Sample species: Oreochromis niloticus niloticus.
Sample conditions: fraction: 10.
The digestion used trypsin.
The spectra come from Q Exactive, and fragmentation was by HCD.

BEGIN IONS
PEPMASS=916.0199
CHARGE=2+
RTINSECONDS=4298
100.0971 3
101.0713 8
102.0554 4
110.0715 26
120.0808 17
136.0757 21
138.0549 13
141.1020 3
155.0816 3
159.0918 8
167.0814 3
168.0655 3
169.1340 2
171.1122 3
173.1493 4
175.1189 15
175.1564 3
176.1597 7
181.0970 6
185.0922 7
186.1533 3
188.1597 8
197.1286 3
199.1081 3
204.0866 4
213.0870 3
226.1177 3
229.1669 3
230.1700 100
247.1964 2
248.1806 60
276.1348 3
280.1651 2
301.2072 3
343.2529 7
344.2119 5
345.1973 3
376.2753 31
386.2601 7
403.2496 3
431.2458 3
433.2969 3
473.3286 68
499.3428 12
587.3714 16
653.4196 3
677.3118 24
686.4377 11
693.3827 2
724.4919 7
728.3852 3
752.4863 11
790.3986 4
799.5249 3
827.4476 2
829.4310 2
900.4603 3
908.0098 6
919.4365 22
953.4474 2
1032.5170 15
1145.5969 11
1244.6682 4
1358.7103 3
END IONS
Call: (+229.16)-NSMDLEIIVNPK(+229.16) 0.99
Calculated monoisotopic mass: 1830.0327 Da; Share of listed intensity explained: 50%; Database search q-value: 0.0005; Protein match: UTP--glucose-1-phosphate uridylyltransferase (UGP2, I3KGB0); Location: 339-350; Order not fixed by the main ion series: M3-D4
Marked peaks: tag ion at 230.1700, y2 at 473.3286, y1 at 376.2753, b4 at 677.3118, b6 at 919.4365, y3 at 587.3714, b7 at 1032.5170, b8 at 1145.5969, y4 at 686.4377, b1 at 344.2119, Imm-E at 102.0554, b5 at 790.3986, b9 at 1244.6682, b2 at 431.2458, b10 at 1358.7103, y5 at 799.5249, a2 at 403.2496